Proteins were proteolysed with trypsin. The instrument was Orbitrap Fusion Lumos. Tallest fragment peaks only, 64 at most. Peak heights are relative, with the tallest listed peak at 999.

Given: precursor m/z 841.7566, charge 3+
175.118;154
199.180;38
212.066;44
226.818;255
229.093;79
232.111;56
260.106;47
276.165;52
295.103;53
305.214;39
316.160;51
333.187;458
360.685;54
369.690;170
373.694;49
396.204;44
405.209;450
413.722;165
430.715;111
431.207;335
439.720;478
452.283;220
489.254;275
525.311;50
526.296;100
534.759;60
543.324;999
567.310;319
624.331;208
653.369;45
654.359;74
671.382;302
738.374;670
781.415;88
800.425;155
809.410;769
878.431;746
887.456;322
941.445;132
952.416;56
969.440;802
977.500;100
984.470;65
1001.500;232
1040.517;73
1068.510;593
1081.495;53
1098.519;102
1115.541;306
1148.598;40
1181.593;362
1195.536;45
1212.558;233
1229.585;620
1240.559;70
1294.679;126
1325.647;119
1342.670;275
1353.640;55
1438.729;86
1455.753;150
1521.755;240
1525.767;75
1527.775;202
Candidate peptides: {"(+304.21)-FDGNAC(+57.02)VLLNNNSEQPIGTR": 0.50, "(+304.21)-FDGNAC(+57.02)VILNNNSEQPIGTR": 0.50}
Fragment matches for the leading candidate: y1 175.118; internal-NN 229.093; internal-C(+57.02)V-CO 232.111; internal-C(+57.02)V 260.106; y2 276.165; intact tag 305.214; y3-NH3 316.160; y3 333.187; b1 452.283; y5-H2O 525.311; y5-NH3 526.296; y5 543.324; b2 567.310; b3 624.331; y6-H2O 653.369; y6-NH3 654.359; y6 671.382; b4 738.374; a5 781.415; y7 800.425; b5 809.410; y8 887.456; a6 941.445; b6-NH3 952.416; b6 969.440; y9-NH3 984.470; y9 1001.500; a7 1040.517; b7 1068.510; y10-NH3 1098.519; y10 1115.541; b8 1181.593; y11-NH3 1212.558; y11 1229.585; b9 1294.679; y12-NH3 1325.647; y12 1342.670; y13-NH3 1438.729; y13 1455.753